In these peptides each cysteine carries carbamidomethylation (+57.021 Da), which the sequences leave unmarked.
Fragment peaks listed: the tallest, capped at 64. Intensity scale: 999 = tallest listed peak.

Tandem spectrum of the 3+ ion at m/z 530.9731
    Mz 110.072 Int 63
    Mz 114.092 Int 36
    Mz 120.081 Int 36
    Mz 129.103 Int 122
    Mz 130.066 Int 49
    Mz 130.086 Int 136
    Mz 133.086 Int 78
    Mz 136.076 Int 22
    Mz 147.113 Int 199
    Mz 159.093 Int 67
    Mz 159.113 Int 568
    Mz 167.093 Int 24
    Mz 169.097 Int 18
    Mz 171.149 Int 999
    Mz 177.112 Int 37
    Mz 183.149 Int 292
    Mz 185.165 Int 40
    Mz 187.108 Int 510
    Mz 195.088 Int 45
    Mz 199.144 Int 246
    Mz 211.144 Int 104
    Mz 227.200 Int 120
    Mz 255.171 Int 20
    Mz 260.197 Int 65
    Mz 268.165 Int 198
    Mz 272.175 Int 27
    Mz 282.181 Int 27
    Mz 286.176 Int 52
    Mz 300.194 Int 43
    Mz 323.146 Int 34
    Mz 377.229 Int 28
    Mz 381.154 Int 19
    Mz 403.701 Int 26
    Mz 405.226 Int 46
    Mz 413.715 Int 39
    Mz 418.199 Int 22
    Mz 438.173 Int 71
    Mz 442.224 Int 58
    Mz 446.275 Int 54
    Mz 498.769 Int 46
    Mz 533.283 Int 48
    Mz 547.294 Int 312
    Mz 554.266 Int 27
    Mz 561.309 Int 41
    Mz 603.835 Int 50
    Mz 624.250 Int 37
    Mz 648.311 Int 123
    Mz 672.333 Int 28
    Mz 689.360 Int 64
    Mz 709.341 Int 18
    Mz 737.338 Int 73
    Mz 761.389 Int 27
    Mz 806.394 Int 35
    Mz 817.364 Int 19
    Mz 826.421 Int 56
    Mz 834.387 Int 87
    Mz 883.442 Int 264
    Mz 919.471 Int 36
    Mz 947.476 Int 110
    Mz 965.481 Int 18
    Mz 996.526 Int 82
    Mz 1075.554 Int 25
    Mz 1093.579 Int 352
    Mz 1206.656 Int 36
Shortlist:
#1 VVSVLPIGHQDWLK, high, 99%
PTMs: none
Elemental formula: C75H119N19O19
Explained intensity: 84%
Bond coverage: 12 of 13
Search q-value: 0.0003
Interpreted peaks: y(1) (147.113) | y(2) (260.197) | y(3) (446.275) | y(4) (561.309) | y(5) (689.360) | y(6) (826.421) | y(6)++ (413.715) | y(7) (883.442) | y(7)++ (442.224) | y(8) (996.526) | y(8)++ (498.769) | y(9) (1093.579) | y(9)++ (547.294) | y(10) (1206.656) | y(10)++ (603.835) | b(2) (199.144) | b(3) (286.176) | y(1)-H2O (129.103) | y(1)-NH3 (130.086) | y(5)-NH3 (672.333) | b(3)-H2O (268.165) | a(2) (171.149) | int. VS-CO (159.113) | int. GH-CO (167.093) | int. VS-H2O (169.097) | int. LP-CO (183.149) | int. VS (187.108) | int. GH (195.088) | int. LP (211.144) | int. SVL-H2O (282.181) | int. SVL (300.194) | int. GHQ (323.146) | int. HQD (381.154) | int. PIGH (405.226) | int. GHQD (438.173) | int. PIGHQ (533.283) | int. PIGHQD (648.311) | immonium H (110.072) | immonium W (159.093)

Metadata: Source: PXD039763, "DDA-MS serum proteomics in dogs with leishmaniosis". Biological source: Canis lupus familiaris. Sample conditions: material: serum; extract: SCX elution 100 mM NH4HCO3. The digesting enzyme was trypsin. These spectra were measured on Q Exactive.